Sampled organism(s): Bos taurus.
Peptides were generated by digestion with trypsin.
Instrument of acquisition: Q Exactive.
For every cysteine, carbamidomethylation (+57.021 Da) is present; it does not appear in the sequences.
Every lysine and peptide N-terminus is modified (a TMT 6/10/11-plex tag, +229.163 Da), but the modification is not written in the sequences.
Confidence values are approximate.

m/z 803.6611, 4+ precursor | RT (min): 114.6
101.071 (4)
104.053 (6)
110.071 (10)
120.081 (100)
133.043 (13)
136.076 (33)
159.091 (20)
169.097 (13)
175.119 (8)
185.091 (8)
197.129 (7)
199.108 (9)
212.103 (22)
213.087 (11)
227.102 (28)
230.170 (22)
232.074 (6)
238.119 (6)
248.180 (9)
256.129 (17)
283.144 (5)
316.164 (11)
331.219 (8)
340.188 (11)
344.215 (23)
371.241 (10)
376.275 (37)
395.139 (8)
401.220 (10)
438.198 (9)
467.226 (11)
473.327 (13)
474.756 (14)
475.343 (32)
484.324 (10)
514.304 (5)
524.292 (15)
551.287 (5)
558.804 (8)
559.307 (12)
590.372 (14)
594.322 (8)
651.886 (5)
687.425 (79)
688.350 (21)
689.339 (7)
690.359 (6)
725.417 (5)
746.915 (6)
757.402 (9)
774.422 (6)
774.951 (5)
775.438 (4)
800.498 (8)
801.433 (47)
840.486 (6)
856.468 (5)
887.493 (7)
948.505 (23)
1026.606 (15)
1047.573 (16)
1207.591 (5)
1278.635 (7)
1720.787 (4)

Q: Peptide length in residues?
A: The peptide has 24 residues.

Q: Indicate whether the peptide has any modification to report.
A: No, there is none to report.

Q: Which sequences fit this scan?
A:
1) TPMEIFVCAYFMPASPNPELPDVK (near certain)

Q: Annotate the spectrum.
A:
m/z 104.05: immonium M
m/z 120.08: immonium F
m/z 133.04: immonium C(cam)
m/z 136.08: immonium Y
m/z 169.10: internal-PA
m/z 185.09: internal-SP
m/z 199.11: internal-PE-CO
m/z 212.10: internal-PN
m/z 213.09: internal-PD
m/z 227.10: internal-PE
m/z 230.17: whole tag
m/z 232.07: internal-CA
m/z 238.12: internal-PAS-H2O
m/z 256.13: internal-PAS
m/z 331.22: b1+
m/z 340.19: internal-PEL
m/z 344.22: y4++
m/z 376.28: y1+
m/z 395.14: internal-CAY
m/z 438.20: internal-PNPE
m/z 467.23: internal-PASPN
m/z 475.34: y2+
m/z 559.31: b3+
m/z 590.37: y3+
m/z 687.43: y4+
m/z 688.35: b4+
m/z 746.92: y12++
m/z 800.50: y5+
m/z 801.43: b5+
m/z 948.51: b6+
m/z 1026.61: y7+
m/z 1047.57: b7+
m/z 1207.59: b8+
m/z 1278.64: b9+

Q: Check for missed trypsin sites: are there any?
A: No missed sites.

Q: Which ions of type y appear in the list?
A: y1, y2, y3, y4, y5, y7 and y12.